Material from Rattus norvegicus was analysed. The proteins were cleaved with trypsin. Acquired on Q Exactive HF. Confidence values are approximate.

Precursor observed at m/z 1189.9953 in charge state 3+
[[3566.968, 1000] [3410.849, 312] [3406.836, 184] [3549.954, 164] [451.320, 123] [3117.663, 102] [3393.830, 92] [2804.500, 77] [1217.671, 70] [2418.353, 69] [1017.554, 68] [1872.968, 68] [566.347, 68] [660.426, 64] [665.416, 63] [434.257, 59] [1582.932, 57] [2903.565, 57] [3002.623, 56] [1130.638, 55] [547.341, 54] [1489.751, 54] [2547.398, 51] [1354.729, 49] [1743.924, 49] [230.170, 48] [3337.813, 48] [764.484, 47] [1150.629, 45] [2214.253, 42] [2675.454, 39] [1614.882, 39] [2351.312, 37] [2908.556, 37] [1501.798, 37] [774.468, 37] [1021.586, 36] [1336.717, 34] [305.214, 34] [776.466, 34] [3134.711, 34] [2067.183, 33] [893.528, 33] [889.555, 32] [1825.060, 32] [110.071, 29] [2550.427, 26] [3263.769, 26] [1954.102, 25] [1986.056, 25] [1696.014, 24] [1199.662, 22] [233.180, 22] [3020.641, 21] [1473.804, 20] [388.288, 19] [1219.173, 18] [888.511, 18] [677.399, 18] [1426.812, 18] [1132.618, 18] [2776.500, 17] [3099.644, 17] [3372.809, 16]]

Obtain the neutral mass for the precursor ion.
A neutral mass of 3566.964 Da follows from (m/z − 1.00728) × 3.

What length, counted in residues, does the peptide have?
22 residues.

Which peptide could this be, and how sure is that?
[TMTpro]-ELINNELSHFLEEIK[TMTpro]EQEVVDK[TMTpro]
Probability correct: 0.99

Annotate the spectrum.
451.320 (y1), 3117.663 (b21), 2804.500 (b18), 1217.671 (b8), 2418.353 (b15), 1017.554 (b6), 1872.968 (b13), 566.347 (y2), 660.426 (b3), 665.416 (y3), 434.257 (b1), 1582.932 (y8), 2903.565 (b19), 3002.623 (b20), 1130.638 (b7), 547.341 (b2), 2547.398 (b16), 1354.729 (b9), 1743.924 (b12), 764.484 (y4), 1150.629 (y7), 2214.253 (y13), 2675.454 (b17), 1614.882 (b11), 2351.312 (y14), 2908.556 (y19), 1501.798 (b10), 774.468 (b4), 1021.586 (y6), 1336.717 (b9-H2O), 305.214 (tag ion), 3134.711 (y21), 2067.183 (y12), 893.528 (y5), 1825.060 (y10), 110.071 (imm(H)), 1954.102 (y11), 1986.056 (b14), 1696.014 (y9), 1199.662 (b8-H2O), 1473.804 (a10), 888.511 (b5), 1132.618 (y7-H2O), 2776.500 (y18-H2O), 3099.644 (b21-H2O)

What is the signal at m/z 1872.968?
m/z 1872.968 is due to b13, that is, the first 13 residues (ELINNELSHFLEE), charge 1+.

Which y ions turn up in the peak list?
y1, y2, y3, y4, y5, y6, y7, y8, y9, y10, y11, y12, y13, y14, y19 and y21.

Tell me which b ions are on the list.
b1, b2, b3, b4, b5, b6, b7, b8, b9, b10, b11, b12, b13, b14, b15, b16, b17, b18, b19, b20 and b21.

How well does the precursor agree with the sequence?
The m/z should be 1189.9957 in theory, so the error is -0.4 ppm.